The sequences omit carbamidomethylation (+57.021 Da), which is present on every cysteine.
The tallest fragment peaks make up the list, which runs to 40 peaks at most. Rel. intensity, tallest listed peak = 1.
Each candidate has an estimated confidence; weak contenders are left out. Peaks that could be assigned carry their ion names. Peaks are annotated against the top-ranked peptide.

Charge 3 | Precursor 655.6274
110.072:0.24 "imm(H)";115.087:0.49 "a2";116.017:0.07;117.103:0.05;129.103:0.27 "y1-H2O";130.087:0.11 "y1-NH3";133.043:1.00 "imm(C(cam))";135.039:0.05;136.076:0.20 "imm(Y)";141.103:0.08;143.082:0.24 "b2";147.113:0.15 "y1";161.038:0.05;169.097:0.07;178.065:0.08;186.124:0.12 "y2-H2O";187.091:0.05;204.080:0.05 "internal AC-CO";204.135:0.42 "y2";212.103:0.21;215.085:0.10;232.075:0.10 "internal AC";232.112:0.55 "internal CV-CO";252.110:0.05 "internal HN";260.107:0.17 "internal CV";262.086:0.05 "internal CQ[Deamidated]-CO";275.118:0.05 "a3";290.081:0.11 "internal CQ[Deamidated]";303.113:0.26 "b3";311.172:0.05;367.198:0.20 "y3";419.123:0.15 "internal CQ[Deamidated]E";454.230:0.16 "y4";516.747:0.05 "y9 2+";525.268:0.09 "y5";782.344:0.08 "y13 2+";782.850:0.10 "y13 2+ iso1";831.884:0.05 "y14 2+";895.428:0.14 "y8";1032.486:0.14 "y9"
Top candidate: AACVCQ[Deamidated]ELHNQQASYGK
Conf.: 0.95
Monoisotopic mass: 1963.8516 Da | Mass error: +4.4 ppm | Matched intensity: 87% | Backbone bonds with an ion: 10 of 16 | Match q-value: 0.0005 | Organism: Equus caballus | Observed mass: 1963.860 Da

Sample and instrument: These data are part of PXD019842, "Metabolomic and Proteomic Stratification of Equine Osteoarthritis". Origin (species): Equus caballus. Sample conditions: material: synovial fluid; extract: native (no depletion). The enzyme used for digestion was trypsin. Tandem mass spectra were obtained on Q Exactive.